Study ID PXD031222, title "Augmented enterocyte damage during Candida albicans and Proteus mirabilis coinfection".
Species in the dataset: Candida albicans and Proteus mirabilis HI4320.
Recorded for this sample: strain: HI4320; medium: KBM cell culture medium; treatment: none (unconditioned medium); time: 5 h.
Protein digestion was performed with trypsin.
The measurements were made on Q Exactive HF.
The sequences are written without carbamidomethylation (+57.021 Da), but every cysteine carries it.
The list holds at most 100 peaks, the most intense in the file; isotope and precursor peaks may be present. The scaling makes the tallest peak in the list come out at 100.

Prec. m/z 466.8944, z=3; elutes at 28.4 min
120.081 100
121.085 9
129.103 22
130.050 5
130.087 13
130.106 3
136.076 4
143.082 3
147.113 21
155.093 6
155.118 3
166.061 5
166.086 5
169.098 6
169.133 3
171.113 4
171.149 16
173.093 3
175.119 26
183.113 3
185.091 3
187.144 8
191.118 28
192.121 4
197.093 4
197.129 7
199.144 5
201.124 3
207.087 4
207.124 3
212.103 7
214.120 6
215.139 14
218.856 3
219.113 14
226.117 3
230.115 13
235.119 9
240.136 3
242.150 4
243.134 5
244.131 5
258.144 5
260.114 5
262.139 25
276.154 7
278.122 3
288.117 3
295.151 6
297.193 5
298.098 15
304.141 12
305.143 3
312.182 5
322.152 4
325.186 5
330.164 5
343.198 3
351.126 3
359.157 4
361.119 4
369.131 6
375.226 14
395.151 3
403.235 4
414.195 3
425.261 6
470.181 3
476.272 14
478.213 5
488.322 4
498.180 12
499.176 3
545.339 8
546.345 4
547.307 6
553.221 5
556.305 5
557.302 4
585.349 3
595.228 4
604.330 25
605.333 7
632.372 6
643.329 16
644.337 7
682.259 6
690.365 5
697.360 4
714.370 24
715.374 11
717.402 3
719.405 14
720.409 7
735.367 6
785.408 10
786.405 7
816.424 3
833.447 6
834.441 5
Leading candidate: SPHCAELGATLDK
Est. probability: 99%
Could also be: none
Modifications: only the fixed ones | Monoisotopic mass: 1397.6609 Da | Error: +0.3 ppm | Explained intensity: 23% | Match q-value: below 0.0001 | Protein: Thioredoxin (PMI2169, B4F1N7) | Position in protein: 36-48 | Neutral mass: 1397.661 Da | Residues the ladder does not order: S1-P2, C4-A5
Identified fragments:
- y1, 147.113
- y2, 262.139
- y3, 375.226
- y4, 476.272
- y5, 547.307
- y6, 604.330
- y7, 717.402
- b2, 185.091
- b3, 322.152
- b5, 553.221
- b6, 682.259
- y1-H2O, 129.103
- y1-NH3, 130.087
- y2-H2O, 244.131
- b3-H2O, 304.141
- y1-H2O M+1, 130.106
- b3-H2O M+1, 305.143
- y6 M+1, 605.333